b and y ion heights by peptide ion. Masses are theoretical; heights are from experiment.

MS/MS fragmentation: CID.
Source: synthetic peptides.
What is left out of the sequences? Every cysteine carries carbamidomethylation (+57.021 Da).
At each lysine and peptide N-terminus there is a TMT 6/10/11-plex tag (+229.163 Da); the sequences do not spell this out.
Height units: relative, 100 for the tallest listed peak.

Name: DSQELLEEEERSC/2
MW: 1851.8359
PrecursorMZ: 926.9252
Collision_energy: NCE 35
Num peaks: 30
266.081 1 y2
345.197 44 b1
405.158 6 y6++
422.182 36 y3
432.229 18 b2
469.680 5 y7++
526.222 2 y8++
551.224 66 y4
560.288 32 b3
582.764 4 y9++
680.267 48 y5
689.330 92 b4
711.314 12 y11++
754.830 15 y12++
794.389 89 b11++
802.414 100 b5
809.309 83 y6
837.905 52 b12++
915.498 40 b6
938.352 24 y7
1044.541 81 b7
1051.436 40 y8
1164.520 47 y9
1173.584 59 b8
1293.563 17 y10
1302.626 56 b9
1421.621 15 y11
1431.669 23 b10
1508.653 41 y12
1587.770 3 b11

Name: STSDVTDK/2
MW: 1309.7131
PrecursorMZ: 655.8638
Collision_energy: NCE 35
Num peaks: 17
317.202 9 b1
346.213 1 y4++
376.276 100 y1
418.250 6 b2
447.243 1 y6++
491.303 11 y2
497.766 2 y7++
505.282 9 b3
592.350 32 y3
620.309 96 b4
691.419 60 y4
719.377 14 b5
806.446 9 y5
820.425 11 b6
893.478 13 y6
935.452 90 b7
994.525 12 y7

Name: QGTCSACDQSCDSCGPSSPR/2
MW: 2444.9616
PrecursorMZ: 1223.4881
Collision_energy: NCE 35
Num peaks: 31
358.229 3 b1
359.204 4 y3
415.250 2 b2
516.298 8 b3
543.289 4 y5
600.310 6 y6
676.329 6 b4
760.341 5 y7
763.361 8 b5
806.793 2 y14++
834.398 5 b6
847.373 94 y8
962.400 4 y9
965.843 3 y17++
994.428 6 b7
1044.877 1 y19++
1109.455 100 b8
1122.430 4 y10
1209.462 6 y11
1237.514 5 b9
1324.546 3 b10
1337.521 55 y12
1452.548 12 y13
1484.577 2 b11
1599.604 67 b12
1612.578 5 y14
1683.616 6 y15
1770.648 7 y16
1846.666 3 b14
1903.688 4 b15
1930.678 5 y17

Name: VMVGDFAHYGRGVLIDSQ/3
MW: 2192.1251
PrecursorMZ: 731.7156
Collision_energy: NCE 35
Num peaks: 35
234.108 3 y2
329.239 10 b1
349.135 3 y3
444.251 3 y8++
460.279 5 b2
462.219 2 y4
472.762 2 y9++
543.784 25 b8++
554.293 2 y10++
559.348 8 b3
575.304 4 y5
616.369 19 b4
622.823 10 y11++
625.315 11 b9++
653.826 100 b10++
658.341 12 y12++
674.372 11 y6
731.393 2 y7
760.388 4 b12++
809.922 38 b13++
817.900 1 y15++
866.464 52 b14++
867.434 10 y16++
878.464 8 b6
887.495 2 y8
923.006 59 b15++
932.954 35 y17++
944.516 14 y9
949.501 17 b7
980.519 49 b16++
1024.035 13 b17++
1086.560 2 b8
1107.579 9 y10
1244.638 2 y11
1306.645 2 b10

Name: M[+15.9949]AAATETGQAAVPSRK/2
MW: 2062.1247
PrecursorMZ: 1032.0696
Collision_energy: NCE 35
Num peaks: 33
376.276 5 y1
377.206 2 b1
448.243 2 b2
519.280 3 b3
543.335 2 y8++
590.317 5 b4
622.370 2 y10++
686.891 7 y11++
691.365 3 b5
716.462 62 y4
737.415 2 y12++
772.933 3 y13++
808.452 4 y14++
815.530 10 y5
820.407 8 b6
843.970 6 y15++
886.567 10 y6
921.455 8 b7
957.604 18 y7
978.476 100 b8
1085.663 4 y8
1106.535 6 b9
1142.684 11 y9
1177.572 6 b10
1243.732 12 y10
1248.609 7 b11
1347.678 19 b12
1372.775 8 y11
1473.822 9 y12
1544.859 9 y13
1615.896 5 y14
1686.934 5 y15
1687.864 5 b15

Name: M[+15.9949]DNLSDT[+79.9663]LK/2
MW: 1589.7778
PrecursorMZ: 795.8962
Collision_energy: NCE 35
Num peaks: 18
376.276 43 y1
377.206 6 b1
489.360 100 y2
492.233 22 b2
493.262 5 y6++
606.275 8 b3
607.797 13 y8++
670.374 27 y3
719.360 10 b4
785.401 4 y4
806.392 6 b5
872.433 11 y5
921.419 56 b6
985.517 8 y6
1099.560 34 y7
1102.432 2 b7
1214.587 6 y8
1215.517 5 b8